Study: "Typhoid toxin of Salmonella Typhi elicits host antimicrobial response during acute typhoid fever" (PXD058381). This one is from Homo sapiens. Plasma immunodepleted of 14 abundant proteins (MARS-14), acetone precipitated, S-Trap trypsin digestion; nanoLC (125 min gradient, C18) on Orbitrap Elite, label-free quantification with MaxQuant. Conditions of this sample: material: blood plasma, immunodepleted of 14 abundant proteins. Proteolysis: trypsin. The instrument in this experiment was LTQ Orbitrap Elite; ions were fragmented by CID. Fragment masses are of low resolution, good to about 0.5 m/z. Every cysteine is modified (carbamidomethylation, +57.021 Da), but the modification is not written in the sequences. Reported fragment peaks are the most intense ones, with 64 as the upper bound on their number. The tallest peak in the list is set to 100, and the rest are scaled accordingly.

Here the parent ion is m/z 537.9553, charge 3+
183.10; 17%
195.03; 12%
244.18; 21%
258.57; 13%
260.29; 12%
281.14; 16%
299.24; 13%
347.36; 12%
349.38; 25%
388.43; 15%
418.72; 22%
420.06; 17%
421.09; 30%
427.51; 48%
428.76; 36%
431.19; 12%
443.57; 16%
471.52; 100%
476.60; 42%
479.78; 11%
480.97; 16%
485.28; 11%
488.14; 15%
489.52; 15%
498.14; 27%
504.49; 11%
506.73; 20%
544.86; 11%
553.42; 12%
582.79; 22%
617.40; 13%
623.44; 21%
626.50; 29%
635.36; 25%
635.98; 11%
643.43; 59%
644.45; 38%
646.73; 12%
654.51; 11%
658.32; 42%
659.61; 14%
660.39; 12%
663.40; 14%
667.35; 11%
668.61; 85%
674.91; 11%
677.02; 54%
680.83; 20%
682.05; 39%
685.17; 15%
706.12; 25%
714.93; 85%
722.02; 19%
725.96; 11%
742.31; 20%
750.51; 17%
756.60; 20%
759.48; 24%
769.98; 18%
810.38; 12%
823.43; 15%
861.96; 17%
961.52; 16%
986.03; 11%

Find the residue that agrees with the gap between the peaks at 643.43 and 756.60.
Observed 113.17, residue mass 113.08, matched to leucine or isoleucine (L/I).

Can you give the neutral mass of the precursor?
1610.844 Da, i.e. (m/z − 1.00728) × 3.

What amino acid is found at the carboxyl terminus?
Lysine, symbol K.

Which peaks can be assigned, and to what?
- 643.43: y6
- 677.02: y12^2
- 427.51: y8^2
- 476.60: b8-18^2
- 428.76: b7^2
- 626.50: b11-18^2 or y6-17
- 635.36: b11^2
- 759.48: b6
- 244.18: y2
- 756.60: y7
- 388.43: b3
- 685.17: b12^2
- 260.29: b2
- 485.28: b8^2

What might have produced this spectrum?
CVQKENPLTQAVPK [high, 99%]

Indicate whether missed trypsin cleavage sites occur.
Yes: after K4 (1 in all).